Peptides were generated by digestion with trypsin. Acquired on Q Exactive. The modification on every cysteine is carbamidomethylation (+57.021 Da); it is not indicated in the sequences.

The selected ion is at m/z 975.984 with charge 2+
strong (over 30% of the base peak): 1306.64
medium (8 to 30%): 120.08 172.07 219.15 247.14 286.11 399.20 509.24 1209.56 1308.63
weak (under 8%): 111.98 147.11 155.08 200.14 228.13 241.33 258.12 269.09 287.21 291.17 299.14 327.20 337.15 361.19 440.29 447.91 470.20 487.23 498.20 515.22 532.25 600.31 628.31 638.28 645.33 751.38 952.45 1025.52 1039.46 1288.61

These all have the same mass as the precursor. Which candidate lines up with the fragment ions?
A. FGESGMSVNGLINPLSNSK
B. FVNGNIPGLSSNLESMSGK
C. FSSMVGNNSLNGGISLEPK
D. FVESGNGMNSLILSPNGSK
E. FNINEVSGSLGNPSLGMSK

B = FVNGNIPGLSSNLESMSGK. Tally of matched b and y ions: 1 for A, 13 for B, 1 for C, 3 for D and 1 for E.

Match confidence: confident
Annotated peaks: imm(F) = 120.08, y1 = 147.11, int. PG = 155.08, int. NG = 172.07, int. NI-CO = 200.14, a2 = 219.15, int. NI = 228.13, b2 = 247.14, int. NGN = 286.11, y3 = 291.17, b3 = 361.19, int. NGNI = 399.20, y5 = 509.24, b5-NH3 = 515.22, b5 = 532.25, b6-NH3 = 628.31, y6 = 638.28, b6 = 645.33, y7 = 751.38, y9 = 952.45, y10 = 1039.46, y12 = 1209.56, y13-H2O = 1288.61, y13 = 1306.64